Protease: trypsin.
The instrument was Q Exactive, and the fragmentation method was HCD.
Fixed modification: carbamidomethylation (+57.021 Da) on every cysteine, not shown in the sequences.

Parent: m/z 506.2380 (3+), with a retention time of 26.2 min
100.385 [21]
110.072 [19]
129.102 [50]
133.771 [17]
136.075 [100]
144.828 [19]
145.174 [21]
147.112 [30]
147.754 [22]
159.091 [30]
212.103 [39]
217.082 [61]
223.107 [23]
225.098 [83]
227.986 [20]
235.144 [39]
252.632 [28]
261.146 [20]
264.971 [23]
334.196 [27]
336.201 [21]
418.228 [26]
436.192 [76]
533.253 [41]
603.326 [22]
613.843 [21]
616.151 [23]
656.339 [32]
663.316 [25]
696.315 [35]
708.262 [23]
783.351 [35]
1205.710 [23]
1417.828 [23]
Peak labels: immonium H (110.072), y1-18 (129.102), immonium Y (136.075), y1 (147.112), internal-PN (212.103), b2 (225.098), y4 (418.228), b4 (436.192), y5 (533.253), b6 (663.316), y6 (696.315), y7 (783.351)
Assignment: SHPNINASYDEAAK
ID confidence: very strong
Theoretical neutral mass: 1515.6954 Da
Precursor error: -2.1 ppm
Intensity explained: 50%
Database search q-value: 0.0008